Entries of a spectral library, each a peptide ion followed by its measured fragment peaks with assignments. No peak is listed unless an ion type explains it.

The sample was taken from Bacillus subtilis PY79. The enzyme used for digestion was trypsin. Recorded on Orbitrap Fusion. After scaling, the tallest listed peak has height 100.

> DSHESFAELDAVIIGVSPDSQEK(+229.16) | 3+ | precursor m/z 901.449
157.097 = 6 [internal-GV]
213.087 = 9 [internal-PD]
229.119 = 14 [internal-LD]
230.171 = 28 [whole tag]
340.126 = 10 [b3+]
358.161 = 9 [internal-ELD]
376.276 = 38 [y1+]
469.169 = 22 [b4+]
505.319 = 29 [y2+]
538.191 = 8 [b5-H2O+]
556.201 = 17 [b5+]
633.377 = 9 [y3+]
685.260 = 20 [b6-H2O+]
703.270 = 20 [b6+]
720.411 = 55 [y4+]
756.295 = 6 [b7-H2O+]
774.307 = 41 [b7+]
835.438 = 22 [y5+]
885.337 = 7 [b8-H2O+]
903.350 = 92 [b8+]
914.479 = 8 [y6-H2O+]
932.491 = 100 [y6+]
1016.435 = 30 [b9+]
1019.522 = 54 [y7+]
1113.451 = 7 [b10-H2O+]
1118.591 = 12 [y8+]
1131.461 = 68 [b10+]
1174.500 = 6 [a11+]
1175.613 = 34 [y9+]
1202.497 = 74 [b11+]
1288.691 = 12 [y10+]
1301.566 = 24 [b12+]
Posterior probability: 0.99

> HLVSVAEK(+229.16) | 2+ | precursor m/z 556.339
110.072 = 100 [immonium H]
223.156 = 74 [a2+]
230.171 = 79 [whole tag]
251.151 = 68 [b2+]
332.209 = 40 [b3-H2O+]
350.220 = 9 [b3+]
376.277 = 49 [y1+]
419.242 = 10 [b4-H2O+]
505.320 = 22 [y2+]
576.357 = 45 [y3+]
675.426 = 15 [y4+]
762.458 = 54 [y5+]
861.526 = 68 [y6+]
974.610 = 17 [y7+]
Posterior probability: 0.99

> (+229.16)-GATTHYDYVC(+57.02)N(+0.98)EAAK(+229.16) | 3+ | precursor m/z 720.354
110.072 = 23 [immonium H]
136.076 = 23 [immonium Y]
230.171 = 19 [whole tag]
279.099 = 5 [internal-YD]
376.277 = 19 [y1+]
447.314 = 11 [y2+]
459.278 = 16 [b3+]
518.352 = 15 [y3+]
532.331 = 5 [a4+]
542.315 = 14 [b4-H2O+]
560.326 = 34 [b4+]
647.395 = 17 [y4+]
669.390 = 6 [a5+]
679.375 = 8 [b5-H2O+]
697.385 = 37 [b5+]
762.422 = 12 [y5+]
832.452 = 4 [a6+]
860.452 = 9 [b6+]
922.453 = 15 [y6+]
975.475 = 100 [b7+]
1110.545 = 12 [a8+]
1138.538 = 7 [b8+]
Posterior probability: 0.99

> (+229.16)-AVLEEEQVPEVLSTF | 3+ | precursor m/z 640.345
101.071 = 9 [immonium Q]
102.055 = 38 [immonium E]
120.081 = 53 [immonium F]
166.086 = 33 [y1+]
183.113 = 8 [internal-LS-H2O]
199.108 = 22 [internal-PE-CO]
201.124 = 10 [internal-LS]
227.103 = 80 [internal-PE]
230.170 = 38 [whole tag]
241.082 = 21 [internal-EE-H2O]
259.093 = 15 [internal-EE]
267.134 = 14 [y2+]
301.208 = 18 [b1+]
326.172 = 73 [internal-VPE]
400.276 = 46 [b2+]
439.256 = 15 [internal-PEVL]
513.361 = 67 [b3+]
614.409 = 11 [a4+]
642.404 = 88 [b4+]
743.455 = 10 [a5+]
771.447 = 100 [b5+]
872.493 = 11 [a6+]
900.490 = 67 [b6+]
1000.551 = 10 [a7+]
1028.549 = 81 [b7+]
1127.617 = 23 [b8+]
Posterior probability: 0.99